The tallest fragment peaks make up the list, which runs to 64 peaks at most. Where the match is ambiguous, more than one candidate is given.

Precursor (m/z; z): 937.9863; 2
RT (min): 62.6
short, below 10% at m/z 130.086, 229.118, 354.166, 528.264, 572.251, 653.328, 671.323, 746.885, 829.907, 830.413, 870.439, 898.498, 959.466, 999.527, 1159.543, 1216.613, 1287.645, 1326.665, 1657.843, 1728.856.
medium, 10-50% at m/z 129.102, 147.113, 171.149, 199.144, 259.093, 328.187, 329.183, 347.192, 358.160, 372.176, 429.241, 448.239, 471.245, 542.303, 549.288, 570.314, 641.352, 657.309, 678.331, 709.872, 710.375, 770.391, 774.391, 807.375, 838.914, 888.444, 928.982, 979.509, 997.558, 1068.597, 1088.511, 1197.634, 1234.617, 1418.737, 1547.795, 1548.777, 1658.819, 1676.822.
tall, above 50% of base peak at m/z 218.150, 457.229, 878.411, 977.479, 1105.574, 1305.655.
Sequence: VVEEIAEKVAEETTEAK
ID confidence: 99%
Modifications: none
Precursor error: +3.2 ppm
Source protein: Enolase-phosphatase E1 (A0A7M7Q3N3)
Location: 461-477
Organism: Nasonia vitripennis
Observed mass: 1873.958 Da
Order not fixed by the main ion series: none
Peak identities: y1 at 147.113, y2 at 218.150, y3 at 347.192, y4 at 448.239, y5 at 549.288, y6 at 678.331, y7 at 807.375, y8 at 878.411, y9 at 977.479, y10 at 1105.574, y11 at 1234.617, y12 at 1305.655, y12++ at 653.328, y13 at 1418.737, y13++ at 709.872, y14++ at 774.391, y15 at 1676.822, y15++ at 838.914, y16++ at 888.444, b2 at 199.144, b3 at 328.187, b4 at 457.229, b5 at 570.314, b6 at 641.352, b7 at 770.391, b9 at 997.558, b10 at 1068.597, b11 at 1197.634, b16 at 1728.856, y1-H2O at 129.102, y1-NH3 at 130.086, y3-H2O at 329.183, y9-H2O at 959.466, y11-H2O at 1216.613, y12-H2O at 1287.645, y15-H2O at 1658.819, y15-H2O++ at 829.907, a2 at 171.149, prec-H2O++ at 928.982, int. VE at 229.118, int. EE at 259.093, int. EEI-H2O at 354.166, int. VEE at 358.160, int. EEI at 372.176, int. VEEI at 471.245, y13++ iso1 at 710.375, y15-H2O++ iso1 at 830.413

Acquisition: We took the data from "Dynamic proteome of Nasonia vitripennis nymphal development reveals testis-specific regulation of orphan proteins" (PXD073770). This sample is of Nasonia vitripennis origin. Digestion enzyme: trypsin. Instrument = Q Exactive HF.